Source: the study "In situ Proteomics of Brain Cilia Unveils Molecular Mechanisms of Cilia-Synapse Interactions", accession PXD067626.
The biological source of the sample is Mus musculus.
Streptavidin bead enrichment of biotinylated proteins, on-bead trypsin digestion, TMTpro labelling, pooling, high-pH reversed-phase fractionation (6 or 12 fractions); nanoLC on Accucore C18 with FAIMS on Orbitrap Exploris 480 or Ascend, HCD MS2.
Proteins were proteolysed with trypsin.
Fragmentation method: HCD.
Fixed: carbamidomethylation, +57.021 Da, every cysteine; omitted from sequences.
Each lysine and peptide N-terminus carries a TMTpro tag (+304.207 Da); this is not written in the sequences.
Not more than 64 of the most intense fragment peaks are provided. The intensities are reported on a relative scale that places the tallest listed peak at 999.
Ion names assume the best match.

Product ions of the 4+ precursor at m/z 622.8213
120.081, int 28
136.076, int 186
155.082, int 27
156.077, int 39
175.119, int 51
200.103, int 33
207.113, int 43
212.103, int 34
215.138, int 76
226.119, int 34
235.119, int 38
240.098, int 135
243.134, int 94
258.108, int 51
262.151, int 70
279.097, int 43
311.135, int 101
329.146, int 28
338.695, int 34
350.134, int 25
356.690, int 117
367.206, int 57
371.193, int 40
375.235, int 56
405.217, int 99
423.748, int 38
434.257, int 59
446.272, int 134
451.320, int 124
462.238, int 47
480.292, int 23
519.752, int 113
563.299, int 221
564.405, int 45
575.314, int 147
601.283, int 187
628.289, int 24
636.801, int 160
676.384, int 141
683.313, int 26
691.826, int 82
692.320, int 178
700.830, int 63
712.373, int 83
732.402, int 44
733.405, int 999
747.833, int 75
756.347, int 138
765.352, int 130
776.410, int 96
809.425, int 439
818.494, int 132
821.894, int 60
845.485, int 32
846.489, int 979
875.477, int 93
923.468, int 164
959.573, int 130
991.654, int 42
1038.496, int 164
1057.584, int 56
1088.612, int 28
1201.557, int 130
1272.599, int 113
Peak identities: y(1) at 175.119 | y(2) at 262.151 | y(3) at 375.235 | y(4) at 446.272 | y(5) at 575.314 | y(6) at 712.373 | y(6)^2 at 356.690 | y(7) at 809.425 | y(7)^2 at 405.217 | y(8) at 923.468 | y(8)^2 at 462.238 | y(9) at 1038.496 | y(9)^2 at 519.752 | y(10) at 1201.557 | y(10)^2 at 601.283 | y(11) at 1272.599 | y(11)^2 at 636.801 | y(12)^2 at 700.830 | y(13)^2 at 765.352 | y(14)^2 at 821.894 | b(1) at 434.257 | b(2) at 563.299 | b(3) at 676.384 | b(4) at 733.405 | b(5) at 846.489 | b(6) at 959.573 | b(7) at 1088.612 | y(11)-17^2 at 628.289 | y(12)-18^2 at 691.826 | y(12)-17^2 at 692.320 | y(13)-18^2 at 756.347 | a(5) at 818.494 | int QA at 200.103 | int NP at 212.103 | int EL-28 at 215.138 | int PH at 235.119 | int EQ-18 at 240.098 | int EL at 243.134 | int EQ at 258.108 | int YD at 279.097 | int EQA-18 at 311.135 | int EQA at 329.146 | int AYD at 350.134 | int IEQ at 371.193 | imm. Y at 136.076
First choice: EELGLIEQAYDNPHEALSR (high, 99%)
Modified residues: only the fixed ones; Molecular formula: C102[13C]7H171N27[15N]2O37; Explained intensity: 87%; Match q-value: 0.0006; Source protein: Pre-mRNA-processing-splicing factor 8 (Prpf8, Q99PV0); Taxon: Mus musculus; Precursor neutral mass: 2487.256 Da; Order not fixed by the main ion series: none